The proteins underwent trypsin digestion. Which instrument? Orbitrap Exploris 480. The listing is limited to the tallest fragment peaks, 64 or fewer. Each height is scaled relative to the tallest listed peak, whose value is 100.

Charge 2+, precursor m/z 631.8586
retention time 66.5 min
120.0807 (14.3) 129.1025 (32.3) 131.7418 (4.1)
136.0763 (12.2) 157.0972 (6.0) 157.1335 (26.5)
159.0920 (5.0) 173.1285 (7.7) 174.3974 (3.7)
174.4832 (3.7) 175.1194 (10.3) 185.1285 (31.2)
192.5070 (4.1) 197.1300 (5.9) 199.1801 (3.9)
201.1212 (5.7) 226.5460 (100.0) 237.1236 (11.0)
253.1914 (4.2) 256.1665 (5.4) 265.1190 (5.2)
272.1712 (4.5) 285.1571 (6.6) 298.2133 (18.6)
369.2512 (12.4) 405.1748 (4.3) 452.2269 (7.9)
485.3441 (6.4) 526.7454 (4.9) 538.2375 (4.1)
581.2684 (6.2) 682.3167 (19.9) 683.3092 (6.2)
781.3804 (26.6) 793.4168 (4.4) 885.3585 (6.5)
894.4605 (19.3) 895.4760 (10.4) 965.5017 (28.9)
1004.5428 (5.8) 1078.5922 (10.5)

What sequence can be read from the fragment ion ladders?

The 2+ precursor at m/z 631.8586 corresponds to a neutral mass of 1261.703 Da.

y fragments, read from the C-terminus, starting with one water and one proton (19.018):
y1 175.1194: +156.1016 = R
y3 452.2269: +277.1075 = perhaps N + Y (order unknown)
y4 581.2684: +129.0415 = E
y5 682.3167: +101.0483 = T
y6 781.3804: +99.0637 = V
y7 894.4605: +113.0801 = L/I
y8 965.5017: +71.0412 = A
y9 1078.5922: +113.0905 = L/I
From the last y ion to the whole peptide (MH+): 184.12 = perhaps A + L/I (order unknown)

b ladder, starting at 1.007 for a proton, read from the N-terminus:
b2 185.1285: +184.1212 = perhaps A + L/I (order unknown)
b3 298.2133: +113.0848 = L/I
b4 369.2512: +71.0379 = A

The steps fix [184.1212 Da]LALVTE[277.1075 Da]R, where a mass stands for residues that they leave open. Mass does not tell L from I, so L stands for either.

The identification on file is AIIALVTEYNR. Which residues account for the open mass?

184.1212 = AI (calculated 184.121)
277.1075 = YN (calculated 277.106)
Peptide mass: 1261.703 Da (calculated).

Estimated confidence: 0.99
Matched peaks:
m/z 175.1194: y1
m/z 452.2269: y3
m/z 581.2684: y4
m/z 682.3167: y5
m/z 781.3804: y6
m/z 894.4605: y7
m/z 965.5017: y8
m/z 1078.5922: y9
m/z 185.1285: b2
m/z 298.2133: b3
m/z 369.2512: b4
m/z 157.1335: a2
m/z 136.0763: Y immonium